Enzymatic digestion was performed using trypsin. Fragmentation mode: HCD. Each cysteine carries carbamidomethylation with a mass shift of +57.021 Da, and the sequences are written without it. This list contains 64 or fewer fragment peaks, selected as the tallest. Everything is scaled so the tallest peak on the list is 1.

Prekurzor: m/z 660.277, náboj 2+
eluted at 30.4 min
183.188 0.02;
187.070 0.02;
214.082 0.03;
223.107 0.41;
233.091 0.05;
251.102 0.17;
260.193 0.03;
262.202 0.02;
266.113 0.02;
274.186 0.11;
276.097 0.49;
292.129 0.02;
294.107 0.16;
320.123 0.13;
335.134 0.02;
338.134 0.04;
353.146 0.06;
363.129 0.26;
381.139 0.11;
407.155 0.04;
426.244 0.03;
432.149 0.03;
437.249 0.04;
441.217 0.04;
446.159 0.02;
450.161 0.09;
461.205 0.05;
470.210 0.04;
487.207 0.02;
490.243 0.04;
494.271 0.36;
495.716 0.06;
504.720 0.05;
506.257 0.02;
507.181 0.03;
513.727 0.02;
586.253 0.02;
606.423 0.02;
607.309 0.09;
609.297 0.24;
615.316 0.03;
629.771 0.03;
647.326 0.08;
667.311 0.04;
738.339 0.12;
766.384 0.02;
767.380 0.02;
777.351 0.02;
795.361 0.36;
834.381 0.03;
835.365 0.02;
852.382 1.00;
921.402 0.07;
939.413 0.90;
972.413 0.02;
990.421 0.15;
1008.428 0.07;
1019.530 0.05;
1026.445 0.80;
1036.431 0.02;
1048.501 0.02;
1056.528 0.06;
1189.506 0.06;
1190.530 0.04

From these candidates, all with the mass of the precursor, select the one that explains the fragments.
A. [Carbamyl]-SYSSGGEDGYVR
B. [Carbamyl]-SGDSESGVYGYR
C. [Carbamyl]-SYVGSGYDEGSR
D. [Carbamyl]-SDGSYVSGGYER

Best fit: A

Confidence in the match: confident, 99%
Assigned peaks: 852.382 is y8; 939.413 is y9; 1026.445 is y10; 276.097 is b2-H2O; 223.107 is internal YS-CO; 795.361 is y7; 494.271 is y4; 363.129 is b3-H2O; 609.297 is y5; 251.102 is internal YS; 294.107 is b2; 320.123 is internal YSS-H2O; 738.339 is y6; 274.186 is y2; 381.139 is b3; 450.161 is b4-H2O; 1008.428 is y10-H2O; 921.402 is y9-H2O; 1189.506 is y11; 353.146 is a3; 461.205 is y9-H2O++; 233.091 is internal YS-H2O; 504.720 is y10-H2O++; 338.134 is internal YSS; 437.249 is y3; 470.210 is y9++; 507.181 is b5-H2O; 586.253 is y11-H2O++; 777.351 is y7-H2O; 266.113 is a2; 513.727 is y10++; 187.070 is internal GE